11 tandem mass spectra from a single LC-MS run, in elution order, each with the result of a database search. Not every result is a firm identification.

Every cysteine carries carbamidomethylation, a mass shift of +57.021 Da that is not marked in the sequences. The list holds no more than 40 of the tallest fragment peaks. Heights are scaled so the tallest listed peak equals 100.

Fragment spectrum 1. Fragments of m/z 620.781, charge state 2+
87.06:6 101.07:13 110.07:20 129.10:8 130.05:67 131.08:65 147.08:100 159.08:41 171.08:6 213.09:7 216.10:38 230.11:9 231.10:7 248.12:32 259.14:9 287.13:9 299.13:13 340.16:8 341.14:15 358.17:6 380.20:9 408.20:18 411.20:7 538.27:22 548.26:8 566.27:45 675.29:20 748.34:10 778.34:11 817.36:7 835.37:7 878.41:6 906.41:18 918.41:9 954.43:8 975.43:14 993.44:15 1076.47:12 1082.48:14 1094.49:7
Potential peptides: unknown

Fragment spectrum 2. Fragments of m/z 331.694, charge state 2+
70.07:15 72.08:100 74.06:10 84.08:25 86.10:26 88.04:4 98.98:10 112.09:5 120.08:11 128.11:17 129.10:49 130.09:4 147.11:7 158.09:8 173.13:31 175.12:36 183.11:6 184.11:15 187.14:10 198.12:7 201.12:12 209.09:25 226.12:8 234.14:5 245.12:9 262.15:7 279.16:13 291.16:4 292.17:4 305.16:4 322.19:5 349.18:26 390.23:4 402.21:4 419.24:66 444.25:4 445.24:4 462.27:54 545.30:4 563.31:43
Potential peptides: {"KSGVSGK": 0.50}
Peak assignments: immonium V 72.08; immonium K-17 84.08; y1-18 129.10; y1-17 130.09; y1 147.11; b2-18 198.12; y3 291.16; y4 390.23

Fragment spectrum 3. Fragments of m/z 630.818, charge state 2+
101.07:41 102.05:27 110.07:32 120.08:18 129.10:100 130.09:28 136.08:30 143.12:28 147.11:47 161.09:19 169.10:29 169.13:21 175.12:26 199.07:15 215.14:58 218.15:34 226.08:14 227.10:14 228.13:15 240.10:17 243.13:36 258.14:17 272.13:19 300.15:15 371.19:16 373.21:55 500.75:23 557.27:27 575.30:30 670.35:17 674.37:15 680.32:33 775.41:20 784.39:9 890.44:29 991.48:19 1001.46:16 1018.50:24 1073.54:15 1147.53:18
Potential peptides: {"QLEDQGLQMAK": 0.80}
Peak assignments: a1 101.07; immonium E 102.05; y1-18 129.10; y1-17 130.09; y1 147.11; y2 218.15; b3 371.19; y7 775.41; b7 784.39; y8 890.44; y9-18 1001.46

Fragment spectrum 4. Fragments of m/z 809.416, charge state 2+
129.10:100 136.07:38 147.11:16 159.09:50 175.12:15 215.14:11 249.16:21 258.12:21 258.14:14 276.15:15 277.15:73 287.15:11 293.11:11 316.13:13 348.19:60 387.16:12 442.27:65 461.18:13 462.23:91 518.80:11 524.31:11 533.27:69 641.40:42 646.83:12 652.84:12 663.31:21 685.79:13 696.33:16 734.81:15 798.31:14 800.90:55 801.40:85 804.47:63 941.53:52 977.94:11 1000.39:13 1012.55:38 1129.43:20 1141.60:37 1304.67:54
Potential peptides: none found

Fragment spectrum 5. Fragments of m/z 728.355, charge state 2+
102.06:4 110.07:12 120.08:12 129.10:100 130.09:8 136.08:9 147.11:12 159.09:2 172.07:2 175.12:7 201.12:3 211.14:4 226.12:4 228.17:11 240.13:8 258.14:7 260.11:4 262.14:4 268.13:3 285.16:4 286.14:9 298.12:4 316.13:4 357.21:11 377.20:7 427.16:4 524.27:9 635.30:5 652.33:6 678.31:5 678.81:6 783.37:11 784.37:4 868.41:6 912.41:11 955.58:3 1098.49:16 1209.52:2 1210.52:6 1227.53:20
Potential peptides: no peptide assigned
A peptide near this m/z would explain some peaks: VKEWEMQFTEK (2+, m/z 727.85): y1 147.11; b2 228.17; b3 357.21; y3 377.20; y4 524.27; y5 652.33; y6 783.37; y7 912.41; y8 1098.49; y9 1227.53

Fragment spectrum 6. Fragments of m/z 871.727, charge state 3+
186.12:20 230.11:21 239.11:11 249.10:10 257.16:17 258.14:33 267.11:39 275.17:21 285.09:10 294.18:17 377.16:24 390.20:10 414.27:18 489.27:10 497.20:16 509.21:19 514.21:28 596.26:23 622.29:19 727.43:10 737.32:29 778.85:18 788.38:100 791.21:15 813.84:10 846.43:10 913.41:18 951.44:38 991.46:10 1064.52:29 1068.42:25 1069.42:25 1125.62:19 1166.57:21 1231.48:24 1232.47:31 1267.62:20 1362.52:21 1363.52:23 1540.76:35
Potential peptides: no confident match

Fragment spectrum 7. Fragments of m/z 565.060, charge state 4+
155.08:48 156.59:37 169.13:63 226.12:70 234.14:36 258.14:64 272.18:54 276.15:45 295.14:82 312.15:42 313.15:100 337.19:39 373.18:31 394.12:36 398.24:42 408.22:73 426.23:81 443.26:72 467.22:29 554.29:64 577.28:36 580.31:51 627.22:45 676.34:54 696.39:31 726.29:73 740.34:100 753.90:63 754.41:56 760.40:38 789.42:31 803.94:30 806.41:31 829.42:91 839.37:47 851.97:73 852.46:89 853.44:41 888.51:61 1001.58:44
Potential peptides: no peptide assigned

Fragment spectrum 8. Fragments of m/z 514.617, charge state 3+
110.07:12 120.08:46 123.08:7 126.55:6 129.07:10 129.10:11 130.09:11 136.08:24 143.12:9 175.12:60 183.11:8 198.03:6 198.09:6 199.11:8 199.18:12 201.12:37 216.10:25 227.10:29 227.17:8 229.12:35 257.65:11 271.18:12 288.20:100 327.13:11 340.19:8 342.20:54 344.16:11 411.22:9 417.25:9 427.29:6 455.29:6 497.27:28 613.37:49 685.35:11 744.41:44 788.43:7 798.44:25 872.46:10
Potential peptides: none found

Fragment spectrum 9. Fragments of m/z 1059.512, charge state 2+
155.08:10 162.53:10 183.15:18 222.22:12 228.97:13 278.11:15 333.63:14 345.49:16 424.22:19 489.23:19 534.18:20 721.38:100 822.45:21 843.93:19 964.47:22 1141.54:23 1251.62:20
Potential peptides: {"YNPLYDTMINATPSIYNK": 0.60}
Peak assignments: b2 278.11; y3 424.22; y6 721.38; y11 1251.62

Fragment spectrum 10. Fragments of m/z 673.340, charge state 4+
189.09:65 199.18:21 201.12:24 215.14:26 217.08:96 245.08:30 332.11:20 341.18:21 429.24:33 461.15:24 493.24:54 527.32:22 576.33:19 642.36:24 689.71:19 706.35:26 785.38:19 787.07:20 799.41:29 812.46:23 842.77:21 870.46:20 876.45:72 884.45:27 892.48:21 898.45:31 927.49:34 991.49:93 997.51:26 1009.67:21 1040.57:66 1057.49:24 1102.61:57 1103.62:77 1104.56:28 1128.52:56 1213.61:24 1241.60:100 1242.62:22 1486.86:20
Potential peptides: unidentified

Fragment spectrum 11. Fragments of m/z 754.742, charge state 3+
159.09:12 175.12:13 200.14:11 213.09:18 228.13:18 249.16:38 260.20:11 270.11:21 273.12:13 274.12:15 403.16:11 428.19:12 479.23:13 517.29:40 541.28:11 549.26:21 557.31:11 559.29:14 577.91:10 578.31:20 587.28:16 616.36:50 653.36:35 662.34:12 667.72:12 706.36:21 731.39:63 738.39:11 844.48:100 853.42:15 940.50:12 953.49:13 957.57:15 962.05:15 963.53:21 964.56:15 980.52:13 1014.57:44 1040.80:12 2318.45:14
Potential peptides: {"YINSAIVAPDGFGIIDVGAEIK": 0.90}
Modifications: none
Calculated monoisotopic mass: 2261.1943 Da
Matched intensity: 55%
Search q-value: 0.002
Peak assignments: internal IN-28 200.14; internal PD 213.09; internal IN 228.13; a2 249.16; y2 260.20; internal PDG 270.11; internal NSA 273.12; y5 517.29; b5 549.26; y6 616.36; b6 662.34; y7 731.39; y8 844.48; y10 1014.57

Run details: Species sampled: Mytilus edulis. The sample: material: digestive gland mitochondria; extract: phosphoprotein enrichment; treatment: hypoxia-reoxygenation (10 min anoxia, 15 min reoxygenation). Cleaved with trypsin. Analysis was carried out on Q Exactive.